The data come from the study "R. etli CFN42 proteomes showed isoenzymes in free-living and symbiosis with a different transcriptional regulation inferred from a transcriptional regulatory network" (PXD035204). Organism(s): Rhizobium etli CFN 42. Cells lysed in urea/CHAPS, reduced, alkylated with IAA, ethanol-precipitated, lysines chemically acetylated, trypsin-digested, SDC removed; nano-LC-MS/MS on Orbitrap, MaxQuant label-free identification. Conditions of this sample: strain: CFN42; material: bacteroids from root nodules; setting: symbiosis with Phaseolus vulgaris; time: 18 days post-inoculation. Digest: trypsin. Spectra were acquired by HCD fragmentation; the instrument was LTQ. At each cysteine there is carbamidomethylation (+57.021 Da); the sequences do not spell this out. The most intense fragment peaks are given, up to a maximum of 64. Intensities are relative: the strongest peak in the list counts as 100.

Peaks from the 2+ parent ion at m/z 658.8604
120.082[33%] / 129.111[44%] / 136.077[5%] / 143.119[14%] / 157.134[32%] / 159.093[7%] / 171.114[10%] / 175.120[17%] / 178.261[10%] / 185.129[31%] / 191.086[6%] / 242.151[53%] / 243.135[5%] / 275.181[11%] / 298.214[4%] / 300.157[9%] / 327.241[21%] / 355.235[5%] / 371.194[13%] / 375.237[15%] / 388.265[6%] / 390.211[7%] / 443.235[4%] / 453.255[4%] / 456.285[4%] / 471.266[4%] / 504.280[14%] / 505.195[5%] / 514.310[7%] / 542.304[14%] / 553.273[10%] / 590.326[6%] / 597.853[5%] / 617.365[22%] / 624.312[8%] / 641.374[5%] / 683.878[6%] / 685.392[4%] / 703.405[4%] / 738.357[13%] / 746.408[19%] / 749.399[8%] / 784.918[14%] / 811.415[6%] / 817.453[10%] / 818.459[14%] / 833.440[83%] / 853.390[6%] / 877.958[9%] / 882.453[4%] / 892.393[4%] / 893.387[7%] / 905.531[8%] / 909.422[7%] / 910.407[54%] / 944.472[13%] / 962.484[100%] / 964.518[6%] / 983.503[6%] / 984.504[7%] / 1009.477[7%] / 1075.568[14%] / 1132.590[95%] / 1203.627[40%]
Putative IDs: {"IAGLESELESLR": "high, 99%"}
Calculated monoisotopic mass: 1315.6983 Da
Precursor error: +6.0 ppm
Backbone bonds with an ion: 10 of 11
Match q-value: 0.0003
Protein: Cell division protein ZapA (RHE_CH03493, Q2K4I7)
Protein positions: 70-81
Taxon: Rhizobium etli
Neutral mass: 1315.706 Da
Residues whose order the peaks leave open: S10-L11
Fragment annotation: 143.119 internal-GL-CO; 157.134 a2; 171.114 internal-GL; 175.120 y1; 185.129 b2; 242.151 b3; 243.135 internal-LE; 300.157 internal-GLE; 327.241 a4; 355.235 b4; 371.194 internal-AGLE; 375.237 y3; 504.280 y4; 617.365 y5; 746.408 y6; 833.440 y7; 944.472 y8-H2O; 962.484 y8; 1075.568 y9; 1132.590 y10; 1203.627 y11